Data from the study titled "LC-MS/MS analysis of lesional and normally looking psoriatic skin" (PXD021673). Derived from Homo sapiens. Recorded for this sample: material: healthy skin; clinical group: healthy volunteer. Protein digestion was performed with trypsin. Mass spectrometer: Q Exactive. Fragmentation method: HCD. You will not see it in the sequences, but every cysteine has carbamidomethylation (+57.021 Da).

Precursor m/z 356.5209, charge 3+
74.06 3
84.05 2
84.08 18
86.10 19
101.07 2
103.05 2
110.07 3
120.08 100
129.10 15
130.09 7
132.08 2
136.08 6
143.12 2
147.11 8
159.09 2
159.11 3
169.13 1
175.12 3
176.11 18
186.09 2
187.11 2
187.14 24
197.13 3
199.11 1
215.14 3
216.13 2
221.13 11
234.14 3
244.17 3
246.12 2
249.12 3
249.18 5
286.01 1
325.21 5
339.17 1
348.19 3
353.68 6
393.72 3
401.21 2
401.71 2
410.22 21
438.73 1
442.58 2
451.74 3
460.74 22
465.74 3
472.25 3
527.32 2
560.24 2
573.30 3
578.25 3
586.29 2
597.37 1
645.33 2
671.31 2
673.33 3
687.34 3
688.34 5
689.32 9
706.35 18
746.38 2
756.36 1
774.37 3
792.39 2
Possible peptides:
1) FTISRDNSK - 70%
2) FTISRNDSK - 25%
Fragment ions, taking the likeliest candidate: [(74.06, "y1(2+)"), (84.08, "imm K-17"), (86.10, "imm L/I"), (120.08, "imm F"), (129.10, "y1-18"), (130.09, "y1-17"), (147.11, "y1"), (187.14, "internal TI-28"), (197.13, "internal TI-18"), (215.14, "internal TI"), (216.13, "y2-18"), (221.13, "a2"), (234.14, "y2"), (249.12, "b2"), (348.19, "y3"), (353.68, "y6(2+)"), (401.21, "y7-18(2+)"), (401.71, "y7-17(2+)"), (410.22, "y7(2+)"), (451.74, "y8-18(2+)"), (460.74, "y8(2+)"), (472.25, "internal ISRD"), (688.34, "y6-18"), (689.32, "y6-17"), (706.35, "y6")]